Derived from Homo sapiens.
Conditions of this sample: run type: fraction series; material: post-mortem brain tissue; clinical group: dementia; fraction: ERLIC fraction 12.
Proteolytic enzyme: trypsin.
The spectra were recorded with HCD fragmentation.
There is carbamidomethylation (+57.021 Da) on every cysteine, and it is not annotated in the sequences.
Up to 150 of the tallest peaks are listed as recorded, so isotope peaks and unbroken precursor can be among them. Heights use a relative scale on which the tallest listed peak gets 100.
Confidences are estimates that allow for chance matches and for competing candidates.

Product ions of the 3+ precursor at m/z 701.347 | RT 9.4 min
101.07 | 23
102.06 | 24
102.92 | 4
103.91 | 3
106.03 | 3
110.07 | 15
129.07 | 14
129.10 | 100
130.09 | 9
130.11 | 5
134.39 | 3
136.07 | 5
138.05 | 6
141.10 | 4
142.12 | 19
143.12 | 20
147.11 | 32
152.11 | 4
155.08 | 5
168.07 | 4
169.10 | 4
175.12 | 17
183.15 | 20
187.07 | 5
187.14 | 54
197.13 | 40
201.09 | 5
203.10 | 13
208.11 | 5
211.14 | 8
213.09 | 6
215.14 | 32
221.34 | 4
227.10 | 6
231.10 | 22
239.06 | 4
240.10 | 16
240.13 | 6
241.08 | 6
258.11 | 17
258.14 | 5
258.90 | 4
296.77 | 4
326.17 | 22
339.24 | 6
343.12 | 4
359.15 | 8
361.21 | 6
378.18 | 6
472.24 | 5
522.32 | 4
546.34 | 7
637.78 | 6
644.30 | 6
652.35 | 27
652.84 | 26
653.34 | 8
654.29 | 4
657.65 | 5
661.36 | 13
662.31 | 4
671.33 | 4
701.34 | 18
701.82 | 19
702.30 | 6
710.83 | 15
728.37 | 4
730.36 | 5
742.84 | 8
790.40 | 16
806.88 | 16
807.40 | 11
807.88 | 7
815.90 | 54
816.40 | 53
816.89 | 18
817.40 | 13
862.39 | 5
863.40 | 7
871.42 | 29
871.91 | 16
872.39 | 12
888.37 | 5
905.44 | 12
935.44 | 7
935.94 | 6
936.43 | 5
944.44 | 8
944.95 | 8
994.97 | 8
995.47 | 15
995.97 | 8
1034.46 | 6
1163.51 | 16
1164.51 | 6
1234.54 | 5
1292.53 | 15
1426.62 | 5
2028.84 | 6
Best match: ITEQPLKEEEDEDRKN[+0.9840]K
P(correct): 99%
Modifications: deamidation on N16; Chemical formula: C87H144N24O36; Source protein: Ermin (ERMN, Q8TAM6); Neutral mass: 2101.019 Da
Peak labels: y1-H2O (129.10) | a2 (187.14) | y13^2 (815.90) | y13^2 iso1 (816.40) | b2-H2O (197.13) | b2 (215.14) | y1 (147.11) | y14-NH3^2 (871.42) | E immonium (102.06) | Q immonium (101.07) | b3-H2O (326.17) | precursor^3 (701.34) | y9 (1163.51) | y13-H2O^2 (806.88) | y6 (790.40) | y16^2 iso1 (995.47) | y10 (1292.53) | y11^2 (710.83) | y5 (661.36) | y7 (905.44) | y13-NH3^2 (807.40) | y1-NH3 (130.09) | TEQ internal (359.15) | y16^2 iso2 (995.97) | y16^2 (994.97) | y15^2 (944.44) | y15^2 iso1 (944.95) | y4 (546.34) | y15-H2O^2 (935.44) | y8 (1034.46) | y9 iso1 (1164.51) | y15-H2O^2 iso1 (935.94) | y10-H2O^2 (637.78) | PLK internal (339.24) | b4 (472.24) | y1-H2O iso1 (130.11)